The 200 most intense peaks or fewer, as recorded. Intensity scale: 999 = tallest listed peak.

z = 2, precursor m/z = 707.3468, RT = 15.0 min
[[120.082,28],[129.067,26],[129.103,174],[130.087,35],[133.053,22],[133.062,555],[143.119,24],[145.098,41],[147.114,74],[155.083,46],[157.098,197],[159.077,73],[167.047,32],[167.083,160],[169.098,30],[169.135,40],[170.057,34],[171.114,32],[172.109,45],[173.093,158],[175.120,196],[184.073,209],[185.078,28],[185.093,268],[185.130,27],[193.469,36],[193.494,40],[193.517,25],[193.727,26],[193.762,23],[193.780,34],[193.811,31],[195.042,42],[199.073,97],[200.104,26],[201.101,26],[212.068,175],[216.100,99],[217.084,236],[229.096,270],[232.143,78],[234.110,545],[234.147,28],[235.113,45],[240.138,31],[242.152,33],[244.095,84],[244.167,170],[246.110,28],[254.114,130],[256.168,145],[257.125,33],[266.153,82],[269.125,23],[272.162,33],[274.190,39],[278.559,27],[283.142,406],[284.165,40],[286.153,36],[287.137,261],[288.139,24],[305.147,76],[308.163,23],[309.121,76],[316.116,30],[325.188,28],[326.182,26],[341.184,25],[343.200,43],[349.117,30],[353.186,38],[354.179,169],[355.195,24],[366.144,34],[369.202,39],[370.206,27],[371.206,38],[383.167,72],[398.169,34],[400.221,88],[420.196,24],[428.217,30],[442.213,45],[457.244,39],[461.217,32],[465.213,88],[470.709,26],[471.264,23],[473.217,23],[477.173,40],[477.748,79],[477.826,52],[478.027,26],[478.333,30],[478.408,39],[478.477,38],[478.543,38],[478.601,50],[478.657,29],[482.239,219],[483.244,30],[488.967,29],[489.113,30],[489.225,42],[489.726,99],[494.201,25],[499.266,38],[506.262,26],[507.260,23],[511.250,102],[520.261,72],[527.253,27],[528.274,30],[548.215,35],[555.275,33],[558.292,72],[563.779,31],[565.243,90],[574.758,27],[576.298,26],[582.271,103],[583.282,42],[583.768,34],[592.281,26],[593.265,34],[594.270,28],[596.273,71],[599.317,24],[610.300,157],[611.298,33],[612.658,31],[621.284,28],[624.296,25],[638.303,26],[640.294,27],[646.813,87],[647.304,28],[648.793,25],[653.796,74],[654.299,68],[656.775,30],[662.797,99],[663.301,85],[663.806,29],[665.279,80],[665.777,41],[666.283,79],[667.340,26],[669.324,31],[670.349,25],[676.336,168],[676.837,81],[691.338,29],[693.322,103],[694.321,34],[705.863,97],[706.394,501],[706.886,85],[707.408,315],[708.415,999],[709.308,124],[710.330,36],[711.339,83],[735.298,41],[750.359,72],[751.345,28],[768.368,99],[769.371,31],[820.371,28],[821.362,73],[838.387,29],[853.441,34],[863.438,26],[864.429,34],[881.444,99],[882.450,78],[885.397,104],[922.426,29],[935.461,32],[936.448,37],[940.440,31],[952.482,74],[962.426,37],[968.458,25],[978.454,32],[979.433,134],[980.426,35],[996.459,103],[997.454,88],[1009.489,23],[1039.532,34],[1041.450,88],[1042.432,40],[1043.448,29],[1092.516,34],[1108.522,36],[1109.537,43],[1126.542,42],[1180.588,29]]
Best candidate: NNPGQAQQTGLATN (99%)
Theoretical neutral mass: 1412.6644 Da
Share of listed intensity explained: 32%
Cleavages seen: 9 of 13
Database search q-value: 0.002
Cleavage: one end was not made by the enzyme
Fragment annotation:
y_1: 133.062
a_2: 201.101
b_2-NH3: 212.068
y_2-H2O: 216.100
y_2-NH3: 217.084
b_2: 229.096
y_2: 234.110
y_2 iso1: 235.113
int(GLA): 242.152
int(GQA): 257.125
int(NPG): 269.125
int(TGL): 272.162
int(PGQ): 283.142
y_3-H2O: 287.137
y_3-H2O iso1: 288.139
y_3: 305.147
b_3-NH3: 309.121
int(TGLA): 343.200
int(PGQA): 354.179
b_4-NH3: 366.144
b_4: 383.167
y_4-H2O: 400.221
y_5-H2O: 457.244
int(PGQAQ): 482.239
int(PGQAQ) iso1: 483.244
b_5-NH3: 494.201
y_6-H2O: 558.292
b_6-NH3: 565.243
y_6: 576.298
b_6: 582.271
int(PGQAQQ): 610.300
int(PGQAQQ) iso1: 611.298
b_7: 710.330
b_8-H2O: 820.371
b_8-NH3: 821.362
b_8: 838.387
b_9-NH3: 922.426
a_10: 968.458
b_10-H2O: 978.454
b_10-NH3: 979.433
b_10: 996.459
b_10 iso1: 997.454
b_11-NH3: 1092.516
b_11: 1109.537
b_12: 1180.588

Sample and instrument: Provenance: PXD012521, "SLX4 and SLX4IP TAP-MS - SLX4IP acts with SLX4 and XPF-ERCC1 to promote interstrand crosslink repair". Derived from Homo sapiens. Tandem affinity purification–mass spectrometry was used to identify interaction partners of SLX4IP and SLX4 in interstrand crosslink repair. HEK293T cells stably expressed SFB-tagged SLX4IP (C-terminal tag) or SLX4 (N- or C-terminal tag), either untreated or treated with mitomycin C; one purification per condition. Conditions of this sample: strain: HEK293T; material: cells; genotype: stable expression of C-terminal SFB-tagged SLX4IP; treatment: untreated; extract: tandem affinity purification (streptavidin and S-protein beads). Digestion: trypsin. Run on Q Exactive, fragmented with HCD.